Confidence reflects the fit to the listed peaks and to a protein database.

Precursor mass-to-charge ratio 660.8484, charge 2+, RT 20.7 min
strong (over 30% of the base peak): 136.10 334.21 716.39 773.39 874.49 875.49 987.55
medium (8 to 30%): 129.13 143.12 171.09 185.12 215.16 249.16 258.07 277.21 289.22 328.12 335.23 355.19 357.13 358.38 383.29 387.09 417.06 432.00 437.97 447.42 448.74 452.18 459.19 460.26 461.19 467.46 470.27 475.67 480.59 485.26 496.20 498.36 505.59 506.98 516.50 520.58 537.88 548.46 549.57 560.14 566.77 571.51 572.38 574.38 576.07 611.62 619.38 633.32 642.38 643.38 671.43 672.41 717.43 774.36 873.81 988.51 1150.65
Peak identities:
- Imm-Y, 136.10
- a2, 143.12
- b2, 171.09
- b3, 334.21
- y10++, 437.97
- b4, 447.42
- b5, 548.46
- y7, 619.38
- y8, 716.39
- y8 isotope, 717.43
- y9, 773.39
- y9 isotope, 774.36
- y10, 874.49
- y10 isotope, 875.49
- y11, 987.55
- y11 isotope, 988.51
- y12, 1150.65
Candidates: {"AVYLTGPSAGSAAR": "99%"}
Chemical formula: C57H93N17O19
Monoisotopic mass: 1319.6834 Da
Precursor error: -0.8 ppm
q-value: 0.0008
Protein match: DUF4015 domain-containing protein (Ccel_2402, B8I5J6)
Residues: 105-118
Neutral mass: 1319.682 Da

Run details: Protease for the digest: trypsin. Instrument: LTQ Orbitrap Elite; fragmentation: HCD. Low-resolution MS/MS; allow 0.5 m/z on fragment masses.